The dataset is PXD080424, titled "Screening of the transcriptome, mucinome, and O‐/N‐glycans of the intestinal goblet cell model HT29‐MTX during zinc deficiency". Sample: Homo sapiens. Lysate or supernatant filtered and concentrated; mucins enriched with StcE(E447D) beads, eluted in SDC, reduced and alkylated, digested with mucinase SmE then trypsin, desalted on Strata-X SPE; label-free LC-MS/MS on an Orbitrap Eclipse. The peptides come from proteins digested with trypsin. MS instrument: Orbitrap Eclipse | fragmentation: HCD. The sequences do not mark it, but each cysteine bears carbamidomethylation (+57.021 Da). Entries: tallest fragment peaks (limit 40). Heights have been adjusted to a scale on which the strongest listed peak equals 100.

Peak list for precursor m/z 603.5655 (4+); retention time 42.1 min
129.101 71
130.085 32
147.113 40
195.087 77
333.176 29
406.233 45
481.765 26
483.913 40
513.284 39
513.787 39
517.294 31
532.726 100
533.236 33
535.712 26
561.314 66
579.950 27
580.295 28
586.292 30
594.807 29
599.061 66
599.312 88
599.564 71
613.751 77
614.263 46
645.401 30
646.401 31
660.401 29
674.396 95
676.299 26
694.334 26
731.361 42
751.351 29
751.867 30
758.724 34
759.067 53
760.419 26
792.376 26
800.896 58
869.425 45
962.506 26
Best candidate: HGPVGLLHVDAHTDTTDKALGEK 99%
Precursor mass error: +3.6 ppm | Explained intensity: 67% | Bonds covered: 13 of 22 | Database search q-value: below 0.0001 | Source protein: Guanidino acid hydrolase, mitochondrial (AGMAT, Q9BSE5) | Position in protein: 176-198 | Organism: Homo sapiens | Measured neutral mass: 2410.233 Da
Matched peaks: 147.113: y1 +K, 333.176: y3 +GE, 517.294: y5 +AL, 645.401: y6 +K, 760.419: y7 +D, 962.506: y9 +TT, 481.765: y9^2+, 751.351: y14^2+, 800.896: y15^2+ +V, 869.425: y16^2+ +H, 579.950: y16^3+, 758.724: y22^3+, 195.087: b2 +HG, 561.314: b6, 674.396: b7 +L, 406.233: b8^2+ +H, 513.284: b10^2+ +VD, 483.913: b14^3+, 129.101: y1-H2O, 130.085: y1-NH3, 792.376: y15-NH3^2+, 646.401: a7, 599.061: p-H2O^4+, 599.312: p-NH3^4+, 513.787: b10^2+ isotope, 599.564: p-NH3^4+ isotope